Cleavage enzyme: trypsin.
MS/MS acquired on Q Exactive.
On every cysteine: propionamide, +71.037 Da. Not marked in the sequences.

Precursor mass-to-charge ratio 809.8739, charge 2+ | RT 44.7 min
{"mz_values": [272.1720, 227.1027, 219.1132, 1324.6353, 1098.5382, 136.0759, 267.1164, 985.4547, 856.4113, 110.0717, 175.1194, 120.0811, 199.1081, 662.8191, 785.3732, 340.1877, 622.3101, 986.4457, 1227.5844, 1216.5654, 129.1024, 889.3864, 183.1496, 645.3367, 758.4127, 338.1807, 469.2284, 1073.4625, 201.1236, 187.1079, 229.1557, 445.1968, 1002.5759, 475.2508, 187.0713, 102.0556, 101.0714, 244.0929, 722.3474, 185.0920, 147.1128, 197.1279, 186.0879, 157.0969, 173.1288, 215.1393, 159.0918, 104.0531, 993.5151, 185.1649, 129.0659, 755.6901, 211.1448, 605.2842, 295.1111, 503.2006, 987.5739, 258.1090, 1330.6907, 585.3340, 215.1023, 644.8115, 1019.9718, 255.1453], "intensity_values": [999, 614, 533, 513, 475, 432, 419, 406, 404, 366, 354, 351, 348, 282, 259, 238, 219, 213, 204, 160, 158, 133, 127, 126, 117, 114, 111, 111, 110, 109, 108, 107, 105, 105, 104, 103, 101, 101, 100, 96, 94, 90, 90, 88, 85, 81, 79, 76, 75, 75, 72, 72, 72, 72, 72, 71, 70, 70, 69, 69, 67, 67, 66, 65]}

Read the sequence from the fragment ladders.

A precursor at m/z 809.8739 with charge 2+ means a neutral mass of 1617.733 Da.

The y ladder begins at 19.018 (water plus a proton) and is read from the C-terminus:
y1 175.1194: +156.1016 = R
y2 338.1807: +163.0613 = Y
y4 622.3101: +284.1294 = a gap (could be F + H, in either order)
y5 785.3732: +163.0631 = Y
y6 856.4113: +71.0381 = A
y7 985.4547: +129.0434 = E
y8 1098.5382: +113.0835 = L/I
y9 1227.5844: +129.0462 = E
y10 1324.6353: +97.0509 = P
Spacing between the final y ion and MH+: 294.11 = a gap (could be F + M(+15.99), or M + Y, in either order)

Together the steps give [gap 294.11]PELEAY[gap 284.1294]YR, with each open stretch written as its mass. Leu and Ile weigh the same, so both are written L.

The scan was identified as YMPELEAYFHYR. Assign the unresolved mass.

The gap of 294.11 is YM, calculated 294.104.
The gap of 284.1294 is FH, calculated 284.127.
Its calculated mass is 1617.729 Da, and the precursor gives 1617.733.

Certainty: 0.99
Assigned peaks: E immonium (102.0556), M immonium (104.0531), H immonium (110.0717), F immonium (120.0811), Y immonium (136.0759), y1 (175.1194), int(PE-CO) (199.1081), int(PE) (227.1027), a2 (267.1164), b2 (295.1111), y2 (338.1807), int(PEL) (340.1877), int(PELE) (469.2284), b4-H2O (503.2006), y4-NH3 (605.2842), y4 (622.3101), y10²⁺ (662.8191), y5 (785.3732), y6 (856.4113), y7 (985.4547), y8 (1098.5382), y9 (1227.5844), y10 (1324.6353)